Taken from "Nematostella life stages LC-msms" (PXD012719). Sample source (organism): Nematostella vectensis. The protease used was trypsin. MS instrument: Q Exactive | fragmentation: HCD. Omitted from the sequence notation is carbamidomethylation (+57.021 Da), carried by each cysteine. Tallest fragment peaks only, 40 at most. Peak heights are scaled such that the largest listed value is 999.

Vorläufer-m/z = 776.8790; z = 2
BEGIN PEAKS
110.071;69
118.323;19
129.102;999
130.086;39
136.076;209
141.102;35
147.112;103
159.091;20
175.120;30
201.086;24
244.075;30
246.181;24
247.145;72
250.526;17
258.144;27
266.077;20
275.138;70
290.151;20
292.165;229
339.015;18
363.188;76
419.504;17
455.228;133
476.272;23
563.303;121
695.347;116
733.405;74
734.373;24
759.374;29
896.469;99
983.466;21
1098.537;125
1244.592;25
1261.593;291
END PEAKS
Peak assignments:
147.112  y(1) +K
363.188  y(3) +SE
476.272  y(4) +L
563.303  y(5) +S
733.405  y(7) +GI
896.469  y(8) +Y
1098.537  y(10) +SD
1261.593  y(11) +Y
695.347  y(12)++ +K
292.165  b(2) +YK
455.228  b(3) +Y
129.102  y(1)-H2O
130.086  y(1)-NH3
258.144  y(2)-H2O
275.138  b(2)-NH3
136.076  imm(Y)
Leading candidate: YKYSDYGISLSEK
Conf.: very strong, 99%
Other contenders: none close
Mods: none | Elemental formula: C71H105N15O24 | Calculated mass: 1551.7457 Da | Mass error: -1.4 ppm | Intensity explained: 84% | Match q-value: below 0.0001 | Organism: Nematostella vectensis | Observed mass: 1551.743 Da | Stretches of unproven order: S4-D5, G7-I8, S11-E12